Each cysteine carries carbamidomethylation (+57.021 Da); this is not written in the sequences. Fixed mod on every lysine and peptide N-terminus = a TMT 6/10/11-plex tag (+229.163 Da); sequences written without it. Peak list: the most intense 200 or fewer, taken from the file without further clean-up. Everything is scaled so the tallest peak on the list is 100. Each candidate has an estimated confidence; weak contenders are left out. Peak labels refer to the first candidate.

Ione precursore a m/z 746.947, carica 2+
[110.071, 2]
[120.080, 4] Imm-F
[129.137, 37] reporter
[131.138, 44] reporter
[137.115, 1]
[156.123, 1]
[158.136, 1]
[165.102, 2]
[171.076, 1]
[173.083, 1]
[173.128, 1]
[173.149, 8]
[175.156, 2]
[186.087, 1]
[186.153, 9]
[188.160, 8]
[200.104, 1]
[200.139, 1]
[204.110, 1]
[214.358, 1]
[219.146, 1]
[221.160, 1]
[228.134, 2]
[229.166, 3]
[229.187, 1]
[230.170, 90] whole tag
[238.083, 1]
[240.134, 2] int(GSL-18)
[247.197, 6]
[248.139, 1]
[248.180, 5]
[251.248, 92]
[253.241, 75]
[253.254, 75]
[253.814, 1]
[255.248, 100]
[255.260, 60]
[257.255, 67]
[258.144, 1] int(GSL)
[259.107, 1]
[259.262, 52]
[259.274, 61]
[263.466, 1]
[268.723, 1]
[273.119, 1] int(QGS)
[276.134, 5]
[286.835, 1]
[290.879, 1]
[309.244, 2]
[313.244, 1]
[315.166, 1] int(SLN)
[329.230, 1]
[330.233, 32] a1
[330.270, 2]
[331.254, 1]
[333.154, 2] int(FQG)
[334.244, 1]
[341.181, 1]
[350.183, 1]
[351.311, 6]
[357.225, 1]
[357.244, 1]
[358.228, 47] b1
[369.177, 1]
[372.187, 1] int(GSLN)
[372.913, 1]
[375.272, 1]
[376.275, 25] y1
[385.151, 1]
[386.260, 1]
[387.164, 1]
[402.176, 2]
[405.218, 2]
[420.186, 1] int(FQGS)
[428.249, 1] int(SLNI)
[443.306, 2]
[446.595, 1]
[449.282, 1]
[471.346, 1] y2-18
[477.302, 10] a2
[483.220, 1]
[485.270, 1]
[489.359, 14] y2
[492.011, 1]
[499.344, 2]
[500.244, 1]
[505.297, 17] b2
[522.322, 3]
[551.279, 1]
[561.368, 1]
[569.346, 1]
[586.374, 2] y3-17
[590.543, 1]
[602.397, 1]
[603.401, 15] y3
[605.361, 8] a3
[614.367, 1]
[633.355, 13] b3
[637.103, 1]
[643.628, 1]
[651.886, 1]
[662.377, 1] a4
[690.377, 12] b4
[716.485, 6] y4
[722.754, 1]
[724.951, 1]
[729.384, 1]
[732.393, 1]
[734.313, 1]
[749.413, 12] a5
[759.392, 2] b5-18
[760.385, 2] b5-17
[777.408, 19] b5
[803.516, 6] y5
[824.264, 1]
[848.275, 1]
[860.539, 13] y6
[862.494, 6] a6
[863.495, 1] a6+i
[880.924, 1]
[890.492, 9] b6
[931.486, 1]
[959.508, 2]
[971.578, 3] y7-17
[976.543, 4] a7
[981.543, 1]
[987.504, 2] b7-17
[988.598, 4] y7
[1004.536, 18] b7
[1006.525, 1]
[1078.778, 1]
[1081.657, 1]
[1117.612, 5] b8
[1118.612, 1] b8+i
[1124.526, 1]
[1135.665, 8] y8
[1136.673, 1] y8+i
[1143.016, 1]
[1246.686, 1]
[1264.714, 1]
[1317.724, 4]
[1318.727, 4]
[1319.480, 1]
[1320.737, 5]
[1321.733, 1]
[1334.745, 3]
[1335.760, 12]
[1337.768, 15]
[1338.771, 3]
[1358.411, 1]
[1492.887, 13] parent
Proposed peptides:
1. QFQGSLNIK, probability 99%
PTMs: only the fixed ones
Elemental formula: C62[13C]8H115N15[15N]2O18
Explained intensity: 40%
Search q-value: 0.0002
Neutral mass: 1491.879 Da
Stretches of unproven order: none

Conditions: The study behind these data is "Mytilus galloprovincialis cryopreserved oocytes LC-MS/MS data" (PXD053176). The sample material stems from Mytilus galloprovincialis. Conditions of this sample: material: oocytes; multiplexed conditions: seawater control, DMSO 1.5 M, ethylene glycol 1.5 M, each cryoprotectant with flash freezing or monitored slow freezing; fraction: 7. Proteolysis was carried out with trypsin. The mass spectrometer used for acquisition was LTQ Orbitrap Elite.